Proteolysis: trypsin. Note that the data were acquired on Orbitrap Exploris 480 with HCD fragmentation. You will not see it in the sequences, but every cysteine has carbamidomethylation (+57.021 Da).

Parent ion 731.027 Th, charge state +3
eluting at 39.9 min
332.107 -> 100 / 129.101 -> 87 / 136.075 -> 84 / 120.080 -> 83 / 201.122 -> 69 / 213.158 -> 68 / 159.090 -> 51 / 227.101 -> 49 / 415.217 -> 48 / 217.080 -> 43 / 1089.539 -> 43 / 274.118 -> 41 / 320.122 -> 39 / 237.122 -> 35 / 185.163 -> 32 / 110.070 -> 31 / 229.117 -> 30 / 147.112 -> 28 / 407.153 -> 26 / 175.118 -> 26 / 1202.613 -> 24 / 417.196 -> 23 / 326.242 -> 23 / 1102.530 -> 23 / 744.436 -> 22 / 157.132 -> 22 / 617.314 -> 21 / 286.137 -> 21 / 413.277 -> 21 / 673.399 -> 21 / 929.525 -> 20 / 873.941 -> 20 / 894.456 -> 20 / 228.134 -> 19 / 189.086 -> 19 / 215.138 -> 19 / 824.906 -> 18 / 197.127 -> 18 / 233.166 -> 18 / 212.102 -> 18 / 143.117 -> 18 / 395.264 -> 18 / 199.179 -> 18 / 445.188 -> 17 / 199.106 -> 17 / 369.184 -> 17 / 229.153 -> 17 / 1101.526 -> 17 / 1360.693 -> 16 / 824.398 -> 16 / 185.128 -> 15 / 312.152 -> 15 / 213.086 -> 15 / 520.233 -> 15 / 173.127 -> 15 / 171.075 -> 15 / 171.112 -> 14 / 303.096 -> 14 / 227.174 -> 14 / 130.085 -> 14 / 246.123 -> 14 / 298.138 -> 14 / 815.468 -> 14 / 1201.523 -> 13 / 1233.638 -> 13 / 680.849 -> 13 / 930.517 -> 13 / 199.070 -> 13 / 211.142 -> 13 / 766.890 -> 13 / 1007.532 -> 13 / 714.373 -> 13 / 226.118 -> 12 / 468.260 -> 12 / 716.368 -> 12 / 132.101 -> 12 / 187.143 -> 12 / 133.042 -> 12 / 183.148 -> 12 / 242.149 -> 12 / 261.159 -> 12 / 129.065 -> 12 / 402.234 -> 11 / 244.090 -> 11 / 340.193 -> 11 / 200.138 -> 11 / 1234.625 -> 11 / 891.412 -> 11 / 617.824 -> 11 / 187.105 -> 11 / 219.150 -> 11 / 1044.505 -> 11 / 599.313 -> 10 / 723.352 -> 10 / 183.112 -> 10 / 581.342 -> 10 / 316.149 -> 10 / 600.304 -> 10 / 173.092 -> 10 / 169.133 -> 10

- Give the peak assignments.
  175.118 is y1+, 673.399 is y6+, 744.436 is y7+, 815.468 is y8+, 1089.539 is y10+, 1202.613 is y11+, 1360.693 is y13+, 680.849 is y13++, 716.368 is y14++, 766.890 is y15++, 824.398 is y16++, 873.941 is y17++, 217.080 is b2+, 332.107 is b3+, 445.188 is b4+, 1102.530 is b11+, 199.070 is b2-H2O+, 189.086 is a2+, 417.196 is a4+, 242.149 is internal GAL, 298.138 is internal VDT-H2O, 316.149 is internal VDT, 133.042 is imm(C(cam)), 824.906 is y16++ 13C

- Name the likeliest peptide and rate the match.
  {"TDDIVDTAGTLCNAAGALKER": "almost certain, 99%"}